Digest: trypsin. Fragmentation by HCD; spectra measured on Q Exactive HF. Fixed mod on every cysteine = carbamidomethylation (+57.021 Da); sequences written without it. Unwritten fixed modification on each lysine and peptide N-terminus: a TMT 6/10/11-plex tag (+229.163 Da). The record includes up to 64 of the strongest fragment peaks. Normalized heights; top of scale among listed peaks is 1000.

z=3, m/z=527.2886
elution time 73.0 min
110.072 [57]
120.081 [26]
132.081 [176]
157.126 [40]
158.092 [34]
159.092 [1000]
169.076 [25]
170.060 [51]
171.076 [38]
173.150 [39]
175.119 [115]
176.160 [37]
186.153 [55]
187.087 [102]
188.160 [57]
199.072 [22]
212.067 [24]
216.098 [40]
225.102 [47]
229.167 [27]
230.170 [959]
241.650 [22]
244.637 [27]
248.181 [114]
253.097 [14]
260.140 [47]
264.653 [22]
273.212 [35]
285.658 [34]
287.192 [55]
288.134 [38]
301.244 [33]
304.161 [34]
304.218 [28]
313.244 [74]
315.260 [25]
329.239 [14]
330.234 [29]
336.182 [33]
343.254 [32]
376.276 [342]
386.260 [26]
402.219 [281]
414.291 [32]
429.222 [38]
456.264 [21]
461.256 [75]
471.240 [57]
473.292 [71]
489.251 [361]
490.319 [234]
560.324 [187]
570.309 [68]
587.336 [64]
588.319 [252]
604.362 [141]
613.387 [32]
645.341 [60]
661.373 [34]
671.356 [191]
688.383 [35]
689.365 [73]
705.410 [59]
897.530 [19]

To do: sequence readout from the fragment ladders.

The precursor at m/z 527.2886, charge 3+, has a neutral mass of 1578.844 Da.

The y series goes from the C-terminus, and its starting value is water plus a proton (19.018):
y1 376.276: +357.258 = K(+229.16)
y2 490.319: +114.043 = N
y3 604.362: +114.043 = N
y4 705.410: +101.048 = T
Final y -> MH+: 874.44 = a gap, left open

Stepping through the b ions from the N-terminus, beginning from a proton (1.007):
b1 287.192: +286.185 = G with the terminal +229.16
b2 402.219: +115.027 = D
b3 489.251: +87.032 = S
b4 588.319: +99.068 = V
b5 689.365: +101.046 = T

From b 689.365, y 705.410 and the neutral mass: 186.08 = W

The matched sequence, GDSVTWTNNK, has a theoretical mass of 1578.841 Da.

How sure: 99%
Peak assignments: 159.092 = imm W, 216.098 = int TN, 230.170 = tag ion, 260.140 = int TW-CO, 287.192 = b_1+, 288.134 = int TW, 376.276 = y_1+, 402.219 = b_2+, 461.256 = a_3+, 471.240 = b_3-H2O+, 473.292 = y_2-NH3+, 489.251 = b_3+, 490.319 = y_2+, 560.324 = a_4+, 570.309 = b_4-H2O+, 587.336 = y_3-NH3+, 588.319 = b_4+, 604.362 = y_3+, 661.373 = a_5+, 671.356 = b_5-H2O+, 688.383 = y_4-NH3+, 689.365 = b_5+, 705.410 = y_4+